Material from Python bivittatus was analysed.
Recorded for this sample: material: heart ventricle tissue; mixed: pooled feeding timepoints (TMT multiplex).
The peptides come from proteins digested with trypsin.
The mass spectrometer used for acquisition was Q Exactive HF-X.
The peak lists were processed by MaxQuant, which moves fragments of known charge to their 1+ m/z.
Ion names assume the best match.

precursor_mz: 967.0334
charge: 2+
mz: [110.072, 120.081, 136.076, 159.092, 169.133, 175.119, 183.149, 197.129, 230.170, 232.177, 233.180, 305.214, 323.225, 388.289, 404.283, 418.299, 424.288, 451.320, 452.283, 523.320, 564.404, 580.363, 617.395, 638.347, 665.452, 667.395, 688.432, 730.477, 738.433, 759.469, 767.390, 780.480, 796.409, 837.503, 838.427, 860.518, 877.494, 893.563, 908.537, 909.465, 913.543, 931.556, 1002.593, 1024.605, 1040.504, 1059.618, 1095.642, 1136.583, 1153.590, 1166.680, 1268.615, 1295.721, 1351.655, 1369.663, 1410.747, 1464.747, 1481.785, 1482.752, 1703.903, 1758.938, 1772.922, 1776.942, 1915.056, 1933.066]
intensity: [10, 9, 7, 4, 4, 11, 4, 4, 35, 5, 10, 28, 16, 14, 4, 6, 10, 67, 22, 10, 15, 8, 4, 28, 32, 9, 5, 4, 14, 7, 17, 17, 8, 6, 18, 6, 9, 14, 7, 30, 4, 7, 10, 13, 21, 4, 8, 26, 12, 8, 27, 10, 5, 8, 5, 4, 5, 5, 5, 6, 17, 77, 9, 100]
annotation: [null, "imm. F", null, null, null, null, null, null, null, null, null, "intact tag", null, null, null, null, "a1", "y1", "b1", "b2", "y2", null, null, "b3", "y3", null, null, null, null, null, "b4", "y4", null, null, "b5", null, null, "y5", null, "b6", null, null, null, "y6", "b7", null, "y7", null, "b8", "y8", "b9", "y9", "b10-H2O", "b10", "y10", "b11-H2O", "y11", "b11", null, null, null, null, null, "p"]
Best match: (+304.21)-FADEAAMLDTLK(+304.21)
Estimated probability: 99%
Modifications: a TMTpro tag on the N-terminus and a TMTpro tag on K12 | Monoisotopic mass: 1932.0523 Da | Precursor error: -0.1 ppm | Explained intensity: 59% | Backbone bonds with an ion: 11 of 11 | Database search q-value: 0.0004 | Protein: PrdX deacylase domain-containing protein 1 (LOC103053147, A0A9F2R1N4) | Protein's organism: Python bivittatus | Measured neutral mass: 1932.052 Da